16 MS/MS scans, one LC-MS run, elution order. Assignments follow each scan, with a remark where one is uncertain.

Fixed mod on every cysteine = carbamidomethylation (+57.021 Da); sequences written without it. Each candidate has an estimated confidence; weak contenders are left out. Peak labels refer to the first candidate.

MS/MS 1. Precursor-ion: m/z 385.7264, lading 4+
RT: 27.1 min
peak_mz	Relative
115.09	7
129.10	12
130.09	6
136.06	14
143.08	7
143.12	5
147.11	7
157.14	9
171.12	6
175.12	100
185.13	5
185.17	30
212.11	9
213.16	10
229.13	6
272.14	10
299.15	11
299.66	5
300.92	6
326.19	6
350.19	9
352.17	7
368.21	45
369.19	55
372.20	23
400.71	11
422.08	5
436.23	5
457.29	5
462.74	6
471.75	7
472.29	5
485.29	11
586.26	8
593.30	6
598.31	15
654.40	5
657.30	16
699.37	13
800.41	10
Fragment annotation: -
Best candidate: unassigned

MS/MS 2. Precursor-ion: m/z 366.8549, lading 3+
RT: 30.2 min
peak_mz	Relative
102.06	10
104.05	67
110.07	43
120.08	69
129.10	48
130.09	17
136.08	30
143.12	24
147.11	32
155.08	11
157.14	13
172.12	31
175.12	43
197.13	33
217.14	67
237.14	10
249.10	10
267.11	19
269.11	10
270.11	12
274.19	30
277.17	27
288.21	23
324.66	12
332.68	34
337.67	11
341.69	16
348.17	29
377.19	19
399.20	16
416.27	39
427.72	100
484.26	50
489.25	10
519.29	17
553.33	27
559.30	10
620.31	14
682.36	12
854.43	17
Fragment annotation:
  175.12 y1
  288.21 y2
  416.27 y3
  553.33 y4
  277.17 y4²⁺
  682.36 y5
  341.69 y5²⁺
  399.20 y6²⁺
  854.43 y7
  427.72 y7²⁺
  484.26 y8²⁺
  332.68 y5-H2O²⁺
  217.14 a2
  249.10 internal EH-H2O
  267.11 internal EH
  102.06 imm E
  104.05 imm M
  110.07 imm H
Best candidate: MLGDEHQIR (secure, 99%)
PTMs: none; Intensity explained: 56%; Bonds covered: 8 of 8

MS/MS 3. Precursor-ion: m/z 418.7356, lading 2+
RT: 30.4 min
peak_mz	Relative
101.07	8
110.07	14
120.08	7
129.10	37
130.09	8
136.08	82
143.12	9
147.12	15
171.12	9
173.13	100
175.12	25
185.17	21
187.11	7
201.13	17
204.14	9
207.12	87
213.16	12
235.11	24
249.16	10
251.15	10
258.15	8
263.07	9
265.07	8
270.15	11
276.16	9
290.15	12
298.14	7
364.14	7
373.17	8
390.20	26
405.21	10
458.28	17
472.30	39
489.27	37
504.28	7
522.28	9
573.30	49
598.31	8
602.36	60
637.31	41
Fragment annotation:
  147.12 y1
  276.16 y2
  390.20 y3
  489.27 y4
  602.36 y5
  235.11 b2
  129.10 y1-H2O
  130.09 y1-NH3
  258.15 y2-H2O
  373.17 y3-NH3
  207.12 a2
  185.17 internal IV-CO
  213.16 internal IV
  136.08 imm Y
Best candidate: AYIVNEK (secure, 99%)
PTMs: none; Intensity explained: 49%; Bonds covered: 5 of 6; Source protein: Serine/threonine phosphatase stp (prpC, A0A1D2L429)

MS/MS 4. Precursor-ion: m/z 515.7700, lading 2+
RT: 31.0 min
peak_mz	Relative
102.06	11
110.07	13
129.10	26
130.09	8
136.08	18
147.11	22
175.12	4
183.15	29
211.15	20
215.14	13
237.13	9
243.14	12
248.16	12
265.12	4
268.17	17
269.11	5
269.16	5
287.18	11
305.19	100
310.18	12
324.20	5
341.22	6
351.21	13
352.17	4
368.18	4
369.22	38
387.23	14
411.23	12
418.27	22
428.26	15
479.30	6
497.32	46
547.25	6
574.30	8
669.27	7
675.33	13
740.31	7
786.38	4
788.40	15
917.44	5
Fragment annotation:
  175.12 y1
  547.25 y4
  788.40 y6
  917.44 y7
  243.14 b2
  215.14 a2
  102.06 imm E
Best candidate: IELQDEQR (probable, 90%)
PTMs: none; Intensity explained: 11%; Bonds covered: 4 of 7

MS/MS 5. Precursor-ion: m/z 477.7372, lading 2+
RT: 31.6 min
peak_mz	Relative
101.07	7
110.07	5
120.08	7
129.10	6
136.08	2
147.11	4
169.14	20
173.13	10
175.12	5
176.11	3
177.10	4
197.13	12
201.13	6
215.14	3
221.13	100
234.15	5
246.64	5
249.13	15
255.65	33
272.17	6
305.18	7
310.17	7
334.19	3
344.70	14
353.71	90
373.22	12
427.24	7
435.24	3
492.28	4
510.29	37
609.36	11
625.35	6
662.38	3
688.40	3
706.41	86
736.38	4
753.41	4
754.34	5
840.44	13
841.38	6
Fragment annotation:
  175.12 y1
  754.34 y6
  841.38 y7
  201.13 b2
  173.13 a2
  136.08 imm Y
Best candidate: LSATDYER (probable, 90%)
PTMs: none; Intensity explained: 6%; Bonds covered: 3 of 7

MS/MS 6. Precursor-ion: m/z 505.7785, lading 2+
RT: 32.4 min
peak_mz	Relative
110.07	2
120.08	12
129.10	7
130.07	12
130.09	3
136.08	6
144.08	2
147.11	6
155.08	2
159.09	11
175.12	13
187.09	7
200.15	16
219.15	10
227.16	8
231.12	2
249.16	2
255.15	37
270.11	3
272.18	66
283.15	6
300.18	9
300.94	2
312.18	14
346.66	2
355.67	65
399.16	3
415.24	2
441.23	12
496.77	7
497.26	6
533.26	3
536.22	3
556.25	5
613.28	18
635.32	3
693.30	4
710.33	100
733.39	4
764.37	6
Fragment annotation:
  147.11 y1
  733.39 b6
  130.09 y1-NH3
  496.77 parent-H2O²⁺
  497.26 parent-NH3²⁺
  120.08 imm F
Best candidate: QFKVETMK (probable, 90%)
PTMs: none; Intensity explained: 8%; Bonds covered: 2 of 7; Source protein: Diaminopimelate epimerase (dapF, A0A1D2LWM3)

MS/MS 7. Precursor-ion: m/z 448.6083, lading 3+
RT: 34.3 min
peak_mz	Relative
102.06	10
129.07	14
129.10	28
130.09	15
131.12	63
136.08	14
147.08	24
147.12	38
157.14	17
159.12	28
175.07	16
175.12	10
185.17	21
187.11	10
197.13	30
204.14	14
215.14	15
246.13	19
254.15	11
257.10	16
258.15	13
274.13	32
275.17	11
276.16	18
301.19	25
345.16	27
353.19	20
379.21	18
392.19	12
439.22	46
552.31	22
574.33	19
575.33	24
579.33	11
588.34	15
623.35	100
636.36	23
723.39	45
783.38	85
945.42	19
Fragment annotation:
  147.12 y1
  204.14 y2
  301.19 y3
  588.34 y6
  129.10 b2²⁺
  130.09 y1-NH3
  187.11 y2-NH3
  102.06 imm E
Best candidate: KKSGLEISSLPGK (probable, 90%)
PTMs: none; Intensity explained: 16%; Bonds covered: 5 of 12; Source protein: DNA gyrase subunit B (gyrB, A0A1D2L125)
Probable second peptide in the scan: LCAIYEK (2+, m/z 448.74): b2 274.13, y2 276.16, b3 345.16, y3 439.22, y4 552.31, y5 623.35, y6 783.38

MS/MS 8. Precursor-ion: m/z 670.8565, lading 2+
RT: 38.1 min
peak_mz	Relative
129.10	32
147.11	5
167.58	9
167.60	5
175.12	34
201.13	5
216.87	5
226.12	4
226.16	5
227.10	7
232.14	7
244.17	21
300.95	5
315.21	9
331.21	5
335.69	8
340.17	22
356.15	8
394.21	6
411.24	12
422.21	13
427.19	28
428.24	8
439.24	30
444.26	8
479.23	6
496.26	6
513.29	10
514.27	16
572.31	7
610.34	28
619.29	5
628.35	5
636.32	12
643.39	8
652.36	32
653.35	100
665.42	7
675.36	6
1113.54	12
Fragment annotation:
  147.11 y1
  444.26 b4-H2O
Best candidate: KVAYIDSGSWSK (uncertain, 60%)

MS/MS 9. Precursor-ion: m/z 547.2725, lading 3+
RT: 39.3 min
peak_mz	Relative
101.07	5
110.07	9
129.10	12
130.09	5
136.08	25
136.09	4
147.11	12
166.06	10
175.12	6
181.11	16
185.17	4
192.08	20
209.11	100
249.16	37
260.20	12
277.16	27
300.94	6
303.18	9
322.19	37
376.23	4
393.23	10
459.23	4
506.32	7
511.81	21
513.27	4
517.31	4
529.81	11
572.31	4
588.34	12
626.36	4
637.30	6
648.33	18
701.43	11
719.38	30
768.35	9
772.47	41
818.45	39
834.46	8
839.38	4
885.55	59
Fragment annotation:
  147.11 y1
  637.30 y5
  768.35 y6
  839.38 y7
  459.23 b4
  572.31 b5
  129.10 y1-H2O
  130.09 y1-NH3
  277.16 y2-NH3
  101.07 imm Q
Best candidate: NKTDLQTAMNDNFK (probable, 90%)
PTMs: none; Intensity explained: 13%; Bonds covered: 6 of 13
Probable second peptide in the scan: AHLALAQELK (2+, m/z 547.33): b2 209.11, y2 260.20, b3 322.19, b4 393.23, b5 506.32, y4 517.31, y5 588.34, y6 701.43, y7 772.47, b8 834.46, y8 885.55

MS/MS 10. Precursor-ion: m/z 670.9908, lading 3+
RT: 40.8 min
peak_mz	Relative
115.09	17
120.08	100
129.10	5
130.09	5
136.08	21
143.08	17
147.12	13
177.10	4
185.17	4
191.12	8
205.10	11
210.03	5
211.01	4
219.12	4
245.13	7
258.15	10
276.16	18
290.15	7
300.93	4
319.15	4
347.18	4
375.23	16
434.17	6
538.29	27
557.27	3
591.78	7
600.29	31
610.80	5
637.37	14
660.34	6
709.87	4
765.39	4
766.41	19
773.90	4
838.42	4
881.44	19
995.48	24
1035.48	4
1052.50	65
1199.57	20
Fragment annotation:
  147.12 y1
  610.80 y10²⁺
  660.34 y11²⁺
  709.87 y12²⁺
  773.90 y13²⁺
  838.42 y14²⁺
  129.10 y1-H2O
  130.09 y1-NH3
  258.15 y5-H2O²⁺
  765.39 y13-NH3²⁺
  120.08 imm F
  136.08 imm Y
Best candidate: DGYEQVVFCHDKESGLK (probable, 90%)
PTMs: only the fixed ones; Intensity explained: 33%; Bonds covered: 6 of 16; Source protein: Branched-chain amino acid dehydrogenase (bcd, A0A1D2KIR8)
Probable second peptide in the scan: AAFGNDEVYVEK (2+, m/z 671.33): b2 143.08, y2 276.16, b3 290.15, b4 347.18, y3 375.23, y4 538.29, y5 637.37, y6 766.41, y7 881.44, y8 995.48, y9 1052.50, y10 1199.57

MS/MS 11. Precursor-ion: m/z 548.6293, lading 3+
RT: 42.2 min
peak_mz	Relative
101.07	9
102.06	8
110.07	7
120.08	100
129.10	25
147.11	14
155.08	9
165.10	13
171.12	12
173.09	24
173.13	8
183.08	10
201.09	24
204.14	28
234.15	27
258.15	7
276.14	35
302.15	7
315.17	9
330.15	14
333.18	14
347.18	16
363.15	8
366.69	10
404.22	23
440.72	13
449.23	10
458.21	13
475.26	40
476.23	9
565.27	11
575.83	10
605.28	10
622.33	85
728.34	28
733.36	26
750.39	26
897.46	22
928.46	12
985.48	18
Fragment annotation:
  147.11 y1
  204.14 y3²⁺
  575.83 y9²⁺
  363.15 b3-H2O
  476.23 b4-H2O
  102.06 a1
  110.07 imm H
  120.08 imm F
Best candidate: EHNIPFKEQNLFK (probable, 90%)
PTMs: none; Intensity explained: 23%; Bonds covered: 3 of 12; Source protein: Regulatory protein Spx (Redox-active center Transcription regulation) (spxA, A0A1D2KDF5)

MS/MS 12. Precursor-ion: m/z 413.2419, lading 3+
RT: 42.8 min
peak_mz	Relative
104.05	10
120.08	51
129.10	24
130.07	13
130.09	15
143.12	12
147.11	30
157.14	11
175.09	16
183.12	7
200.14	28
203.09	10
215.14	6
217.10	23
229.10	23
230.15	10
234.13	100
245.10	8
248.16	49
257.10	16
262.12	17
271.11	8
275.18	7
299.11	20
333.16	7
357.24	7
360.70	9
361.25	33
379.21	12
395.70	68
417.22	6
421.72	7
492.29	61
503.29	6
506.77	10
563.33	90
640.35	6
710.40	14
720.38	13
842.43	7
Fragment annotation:
  157.14 a2
Best candidate: AIVELTIHEGR (uncertain, 60%)

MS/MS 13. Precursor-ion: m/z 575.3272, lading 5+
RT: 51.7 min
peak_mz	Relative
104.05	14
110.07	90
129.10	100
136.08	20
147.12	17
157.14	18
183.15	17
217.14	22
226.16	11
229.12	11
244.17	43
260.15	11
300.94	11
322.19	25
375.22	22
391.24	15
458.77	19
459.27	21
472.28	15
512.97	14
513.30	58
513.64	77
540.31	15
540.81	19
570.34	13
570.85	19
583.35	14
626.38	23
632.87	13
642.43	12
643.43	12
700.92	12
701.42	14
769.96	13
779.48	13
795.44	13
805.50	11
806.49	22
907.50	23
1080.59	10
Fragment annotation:
  147.12 y1
  391.24 y3
  375.22 y6²⁺
  626.38 b6
  129.10 a2
  260.15 a3
  104.05 imm M
  136.08 imm Y
Best candidate: GVMKPIPTLYRPLQSVDIDTKEPFK (uncertain, 60%)

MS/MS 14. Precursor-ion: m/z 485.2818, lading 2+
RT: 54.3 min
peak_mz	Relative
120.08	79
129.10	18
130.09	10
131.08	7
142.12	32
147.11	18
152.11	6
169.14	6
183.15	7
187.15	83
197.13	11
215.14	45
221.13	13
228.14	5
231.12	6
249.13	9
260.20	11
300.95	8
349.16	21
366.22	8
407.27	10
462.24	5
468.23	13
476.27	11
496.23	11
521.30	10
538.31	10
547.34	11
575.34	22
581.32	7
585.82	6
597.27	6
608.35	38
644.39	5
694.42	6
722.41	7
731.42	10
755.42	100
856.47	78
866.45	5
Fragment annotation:
  147.11 y1
  260.20 y2
  407.27 y3
  608.35 y5
  755.42 y6
  856.47 y7
  215.14 b2
  129.10 y1-H2O
  130.09 y1-NH3
  197.13 b2-H2O
  187.15 a2
  221.13 internal TF-CO
  231.12 internal TF-H2O
  249.13 internal TF
  349.16 internal FSN
  462.24 internal SNFL
  496.23 internal FSNF
  120.08 imm F
Best candidate: ITFSNFLK (secure, 99%)
PTMs: none; Intensity explained: 73%; Bonds covered: 6 of 7

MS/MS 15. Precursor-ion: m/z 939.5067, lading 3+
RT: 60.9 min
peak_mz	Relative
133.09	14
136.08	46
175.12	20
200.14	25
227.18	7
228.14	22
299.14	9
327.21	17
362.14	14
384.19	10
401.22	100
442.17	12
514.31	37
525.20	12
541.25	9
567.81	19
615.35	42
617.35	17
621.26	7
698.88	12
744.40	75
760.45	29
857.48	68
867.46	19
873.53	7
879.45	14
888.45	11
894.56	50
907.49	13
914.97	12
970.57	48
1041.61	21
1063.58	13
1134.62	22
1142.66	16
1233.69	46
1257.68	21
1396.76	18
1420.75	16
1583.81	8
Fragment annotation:
  175.12 y1
  401.22 y3
  514.31 y4
  615.35 y5
  744.40 y6
  857.48 y7
  970.57 y8
  1041.61 y9
  1142.66 y10
  1257.68 y11
  1420.75 y12
  1583.81 y13
  228.14 b2
  327.21 b3
  867.46 b8
  1063.58 b10
  1134.62 b11
  567.81 b11²⁺
  1233.69 b12
  617.35 b12²⁺
  1396.76 b13
  698.88 b13²⁺
  888.45 b16²⁺
  384.19 y3-NH3
  879.45 b16-H2O²⁺
  914.97 b17-H2O²⁺
  200.14 a2
  227.18 internal LL
  442.17 internal YYD
  136.08 imm Y
Best candidate: NLVGAFHQPVAVYYDTALLETLPER (secure, 99%)
PTMs: none; Intensity explained: 83%; Bonds covered: 17 of 24; Source protein: 3-dehydroquinate synthase (aroB, A0A1D2LLQ3)

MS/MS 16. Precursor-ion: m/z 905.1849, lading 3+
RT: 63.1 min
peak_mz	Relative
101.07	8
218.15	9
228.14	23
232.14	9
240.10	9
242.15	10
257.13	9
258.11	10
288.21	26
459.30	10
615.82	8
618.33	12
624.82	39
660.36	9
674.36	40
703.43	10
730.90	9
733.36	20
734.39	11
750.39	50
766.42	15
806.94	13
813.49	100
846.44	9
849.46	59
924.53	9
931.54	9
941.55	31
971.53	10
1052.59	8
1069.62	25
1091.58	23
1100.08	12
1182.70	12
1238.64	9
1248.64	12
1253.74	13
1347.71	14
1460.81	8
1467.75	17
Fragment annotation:
  288.21 y2
  813.49 y7
  941.55 y8
  1069.62 y9
  1182.70 y10
  1253.74 y11
  258.11 b2
  1248.64 b10
  624.82 b10²⁺
  1347.71 b11
  674.36 b11²⁺
  730.90 b12²⁺
  766.42 b13²⁺
  924.53 y8-NH3
  1052.59 y9-NH3
  240.10 b2-H2O
  615.82 b10-H2O²⁺
  242.15 internal QL
  257.13 internal QQ
  101.07 imm Q
Best candidate: EQQLEQHIIEVIALQQPVTLDLR (probable, 90%)
PTMs: none; Intensity explained: 55%; Bonds covered: 9 of 22; Source protein: Phosphate-specific transport system accessory protein PhoU (phoU, A0A1D2LIX4)

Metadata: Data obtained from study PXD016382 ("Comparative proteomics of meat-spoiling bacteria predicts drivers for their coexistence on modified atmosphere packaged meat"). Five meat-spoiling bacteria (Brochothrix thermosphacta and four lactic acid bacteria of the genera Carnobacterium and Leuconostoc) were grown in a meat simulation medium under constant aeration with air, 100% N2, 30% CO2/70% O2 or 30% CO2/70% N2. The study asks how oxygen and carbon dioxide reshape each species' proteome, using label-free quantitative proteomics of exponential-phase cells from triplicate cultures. The sample: material: bacterial cells; medium: meat simulation medium; time: exponential growth phase. Protease used: trypsin. Fragmentation by HCD; spectra measured on Q Exactive HF-X.